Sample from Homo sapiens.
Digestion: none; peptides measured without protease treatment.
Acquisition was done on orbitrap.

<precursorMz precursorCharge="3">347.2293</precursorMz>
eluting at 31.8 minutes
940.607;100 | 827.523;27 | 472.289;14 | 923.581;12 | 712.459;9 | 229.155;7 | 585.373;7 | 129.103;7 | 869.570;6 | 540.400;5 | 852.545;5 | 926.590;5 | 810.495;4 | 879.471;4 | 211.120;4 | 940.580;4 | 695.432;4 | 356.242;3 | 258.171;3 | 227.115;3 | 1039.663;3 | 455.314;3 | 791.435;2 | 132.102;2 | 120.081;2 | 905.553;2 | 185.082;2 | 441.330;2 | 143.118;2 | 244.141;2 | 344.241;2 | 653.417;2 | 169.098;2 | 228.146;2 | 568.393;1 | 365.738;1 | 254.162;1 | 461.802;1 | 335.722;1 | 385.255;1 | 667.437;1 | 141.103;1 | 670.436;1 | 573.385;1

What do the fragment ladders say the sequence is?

With m/z 347.2293 and charge 3+, the precursor has a neutral mass of 1038.666 Da.

Beginning at water plus a proton (19.018), read the y ions from the C-terminus:
y1 132.102: +113.084 = L/I
y2 229.155: +97.053 = P
y3 385.255: +156.100 = R
y4 472.289: +87.034 = S
y5 585.373: +113.084 = L/I
y7 869.570: +284.197 = maybe K + R; order not shown
y8 940.607: +71.037 = A
MH+ exceeds the last y ion by 99.07, corresponding to V

Beginning at a proton (1.007), read the b ions from the N-terminus:
b? 455.314: +454.307 = an unread stretch
b? 568.393: +113.079 = L/I

Result: VA<gap 284.197>LSRPL, incomplete where a mass is shown. Mass does not tell L from I, so L stands for either.

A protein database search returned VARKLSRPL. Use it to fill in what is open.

RK weighs 284.196, for the gap of 284.197.
Whole peptide: calculated 1038.666 Da, measured 1038.666.

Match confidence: almost certain, 99%
Marked peaks:
  132.102 y1
  229.155 y2
  385.255 y3
  472.289 y4
  585.373 y5
  869.570 y7
  940.607 y8
  455.314 b4
  568.393 b5
  852.545 y7-NH3
  923.581 y8-NH3
  461.802 y8-H2O++
  143.118 a2
  540.400 a5
  228.146 int AR
  244.141 int SR
  254.162 int RP
  356.242 int ARK